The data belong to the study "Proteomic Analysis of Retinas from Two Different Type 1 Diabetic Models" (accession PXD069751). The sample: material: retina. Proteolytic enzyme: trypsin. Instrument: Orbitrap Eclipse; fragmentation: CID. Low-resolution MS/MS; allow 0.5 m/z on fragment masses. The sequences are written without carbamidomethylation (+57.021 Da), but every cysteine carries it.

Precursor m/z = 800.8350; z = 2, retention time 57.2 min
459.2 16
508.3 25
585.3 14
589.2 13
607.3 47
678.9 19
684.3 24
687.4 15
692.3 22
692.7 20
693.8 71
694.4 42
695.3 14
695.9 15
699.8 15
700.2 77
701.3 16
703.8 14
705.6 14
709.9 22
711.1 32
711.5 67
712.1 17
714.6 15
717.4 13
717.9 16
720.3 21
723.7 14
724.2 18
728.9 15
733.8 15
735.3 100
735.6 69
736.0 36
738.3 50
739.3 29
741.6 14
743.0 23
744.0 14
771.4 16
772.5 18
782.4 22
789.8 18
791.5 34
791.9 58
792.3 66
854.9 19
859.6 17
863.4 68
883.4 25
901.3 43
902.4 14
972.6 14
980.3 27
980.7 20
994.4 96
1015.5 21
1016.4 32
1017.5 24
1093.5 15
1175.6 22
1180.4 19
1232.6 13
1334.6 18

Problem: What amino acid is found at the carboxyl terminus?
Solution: F = phenylalanine.

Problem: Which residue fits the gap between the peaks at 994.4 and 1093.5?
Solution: That is a gap of 99.1, so it matches valine (V) (residue mass 99.1).

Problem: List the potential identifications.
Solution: AGEYSVMYDGFNTF
Certainty: 99%
Alternative assignments: none close

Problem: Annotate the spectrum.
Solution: 508.3: b5, 585.3: y5, 589.2: b6-18, 607.3: b6, 700.2: y6, 701.3: y6 M+1, 720.3: b7-18, 738.3: b7, 739.3: b7 M+1, 791.9: parent-18^2+, 863.4: y7, 883.4: b8-18, 901.3: b8, 902.4: b8 M+1, 994.4: y8, 1016.4: b9, 1017.5: b9 M+1, 1093.5: y9, 1180.4: y10, 1334.6: b12

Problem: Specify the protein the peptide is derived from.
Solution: Major urinary protein 4 (Mup4, P11590), residues 93 to 106.

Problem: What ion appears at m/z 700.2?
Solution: What appears at m/z 700.2 is y6, namely the last 6 residues (DGFNTF), charge 1+.